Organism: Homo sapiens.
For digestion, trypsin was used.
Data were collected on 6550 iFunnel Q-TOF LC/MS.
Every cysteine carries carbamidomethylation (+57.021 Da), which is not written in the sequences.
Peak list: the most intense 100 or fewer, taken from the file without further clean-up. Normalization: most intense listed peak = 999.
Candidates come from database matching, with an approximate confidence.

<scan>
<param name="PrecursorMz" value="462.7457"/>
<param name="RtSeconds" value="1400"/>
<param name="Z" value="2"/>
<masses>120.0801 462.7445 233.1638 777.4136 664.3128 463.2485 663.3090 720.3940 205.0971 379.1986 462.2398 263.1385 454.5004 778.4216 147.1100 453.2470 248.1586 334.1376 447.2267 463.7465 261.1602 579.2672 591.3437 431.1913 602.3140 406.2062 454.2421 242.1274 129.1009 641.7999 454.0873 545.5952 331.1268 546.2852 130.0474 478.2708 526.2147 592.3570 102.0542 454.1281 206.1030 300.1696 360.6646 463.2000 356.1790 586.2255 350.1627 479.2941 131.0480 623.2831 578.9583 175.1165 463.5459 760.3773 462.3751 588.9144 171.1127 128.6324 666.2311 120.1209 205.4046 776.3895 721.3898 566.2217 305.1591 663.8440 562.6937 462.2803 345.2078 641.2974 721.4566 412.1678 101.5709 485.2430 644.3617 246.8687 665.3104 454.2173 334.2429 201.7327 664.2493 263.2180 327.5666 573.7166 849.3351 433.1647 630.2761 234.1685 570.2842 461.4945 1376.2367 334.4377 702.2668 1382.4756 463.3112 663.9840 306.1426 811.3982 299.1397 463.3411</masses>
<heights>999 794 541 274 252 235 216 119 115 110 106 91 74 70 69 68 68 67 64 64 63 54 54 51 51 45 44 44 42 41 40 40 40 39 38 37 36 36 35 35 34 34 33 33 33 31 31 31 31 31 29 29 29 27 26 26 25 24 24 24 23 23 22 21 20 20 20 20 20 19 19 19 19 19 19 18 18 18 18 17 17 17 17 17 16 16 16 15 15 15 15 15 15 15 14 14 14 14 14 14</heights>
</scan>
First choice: FGELVMTK
How sure: very strong, 99%
Could also be: n/a
Mods: none; Chemical formula: C42H69N9O12S; Calculated mass: 923.4786 Da; Cleavages seen: 7 of 7; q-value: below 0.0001; Protein's organism: Homo sapiens; Observed mass: 923.477 Da
Matched peaks:
147.1100	y1
248.1586	y2
379.1986	y3
478.2708	y4
591.3437	y5
720.3940	y6
777.4136	y7
205.0971	b2
334.1376	b3
447.2267	b4
546.2852	b5
129.1009	y1-18
760.3773	b7-18
306.1426	a3
454.2421	parent-17^2
462.7445	parent^2
102.0542	Imm-E
120.0801	Imm-F
206.1030	b2 M+1
463.2485	parent^2 M+1
778.4216	y7 M+1